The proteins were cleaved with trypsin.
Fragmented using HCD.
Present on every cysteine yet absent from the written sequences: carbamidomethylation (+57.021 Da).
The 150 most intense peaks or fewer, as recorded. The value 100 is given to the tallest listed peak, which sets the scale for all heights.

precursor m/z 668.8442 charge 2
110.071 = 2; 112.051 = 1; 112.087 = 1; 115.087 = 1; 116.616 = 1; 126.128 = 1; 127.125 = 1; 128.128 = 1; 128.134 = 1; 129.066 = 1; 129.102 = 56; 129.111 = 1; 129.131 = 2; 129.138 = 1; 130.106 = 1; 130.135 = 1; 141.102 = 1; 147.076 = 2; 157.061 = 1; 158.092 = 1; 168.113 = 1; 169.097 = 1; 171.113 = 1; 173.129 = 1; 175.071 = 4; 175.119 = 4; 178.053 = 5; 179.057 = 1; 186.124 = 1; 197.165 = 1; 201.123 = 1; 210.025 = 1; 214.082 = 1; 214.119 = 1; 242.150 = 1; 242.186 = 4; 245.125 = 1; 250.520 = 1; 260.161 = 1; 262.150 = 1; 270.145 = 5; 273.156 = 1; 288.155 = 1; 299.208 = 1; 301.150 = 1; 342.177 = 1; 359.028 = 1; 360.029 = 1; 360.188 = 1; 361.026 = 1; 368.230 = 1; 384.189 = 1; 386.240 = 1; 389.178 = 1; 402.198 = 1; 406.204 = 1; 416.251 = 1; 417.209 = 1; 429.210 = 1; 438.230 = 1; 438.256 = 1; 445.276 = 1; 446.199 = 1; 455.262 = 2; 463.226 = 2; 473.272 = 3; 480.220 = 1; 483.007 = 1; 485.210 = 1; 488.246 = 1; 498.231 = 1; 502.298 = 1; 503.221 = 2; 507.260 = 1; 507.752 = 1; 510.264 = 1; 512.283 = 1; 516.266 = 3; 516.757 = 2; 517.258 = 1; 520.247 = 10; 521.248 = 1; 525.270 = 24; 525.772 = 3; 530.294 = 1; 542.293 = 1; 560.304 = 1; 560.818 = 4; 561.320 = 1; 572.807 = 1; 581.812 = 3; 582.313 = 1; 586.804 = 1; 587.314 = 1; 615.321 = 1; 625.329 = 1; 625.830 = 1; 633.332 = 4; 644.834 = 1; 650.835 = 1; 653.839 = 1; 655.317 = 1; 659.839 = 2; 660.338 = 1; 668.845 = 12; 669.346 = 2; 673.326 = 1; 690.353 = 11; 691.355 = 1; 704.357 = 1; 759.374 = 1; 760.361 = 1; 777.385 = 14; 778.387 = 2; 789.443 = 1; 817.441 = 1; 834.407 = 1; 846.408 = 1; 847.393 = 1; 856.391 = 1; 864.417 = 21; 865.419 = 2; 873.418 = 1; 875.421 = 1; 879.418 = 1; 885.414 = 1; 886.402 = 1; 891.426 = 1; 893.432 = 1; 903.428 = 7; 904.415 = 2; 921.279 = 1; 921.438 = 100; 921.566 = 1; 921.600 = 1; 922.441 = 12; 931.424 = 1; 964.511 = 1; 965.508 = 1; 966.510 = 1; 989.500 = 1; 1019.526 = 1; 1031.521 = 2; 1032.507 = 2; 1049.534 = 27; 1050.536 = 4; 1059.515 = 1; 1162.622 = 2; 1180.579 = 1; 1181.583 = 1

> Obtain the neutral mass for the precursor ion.
Multiplying (m/z − 1.00728) by 2 gives a neutral mass of 1335.674 Da.

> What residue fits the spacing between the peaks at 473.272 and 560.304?
Gap of 87.032 observed, consistent with residue mass 87.032 for serine (S).

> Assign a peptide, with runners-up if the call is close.
SSIKGSSGLGGGSSR, confident

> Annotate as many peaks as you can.
y1 175.119; y2 262.150; y4 406.204; y5 463.226; y6 520.247; y7 633.332; y8 690.353; y9 777.385; y10 864.417; y11 921.438; y12 1049.534; y12++ 525.270; y13 1162.622; y13++ 581.812; y14++ 625.329; b2 175.071; b3 288.155; b4 416.251; b5 473.272; b6 560.304; b8 704.357; b9 817.441; y1-NH3 158.092; y2-NH3 245.125; y4-NH3 389.178; y5-NH3 446.199; y6-NH3 503.221; y7-H2O 615.321; y8-NH3 673.326; y9-H2O 759.374; y9-NH3 760.361; y10-H2O 846.408; y10-NH3 847.393; y11-H2O 903.428; y11-NH3 904.415; y12-H2O 1031.521; y12-NH3 1032.507; y12-H2O++ 516.266; y12-NH3++ 516.757; y13-H2O++ 572.807; b2-H2O 157.061; b3-H2O 270.145; b5-H2O 455.262; b6-H2O 542.293; a2 147.076; a3 260.161; a5 445.276; a9 789.443; parent-H2O++ 659.839; parent++ 668.845; internal GL 171.113; internal SI-CO 173.129; internal KG 186.124; internal SI 201.123; internal IK 242.186; internal KGS 273.156; internal IKG 299.208; internal KGSS 360.188; internal SIKG 386.240; imm R-NH3 112.087; y12-NH3++ iso1 517.258; y6 iso1 521.248; y12++ iso1 525.772; y13++ iso1 582.313; y14++ iso1 625.830; parent-H2O++ iso1 660.338; parent++ iso1 669.346; y8 iso1 691.355; y9 iso1 778.387; y10 iso1 865.419; y11 iso1 922.441; y12 iso1 1050.536

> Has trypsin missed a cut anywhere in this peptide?
Yes; the enzyme missed 1, after K4.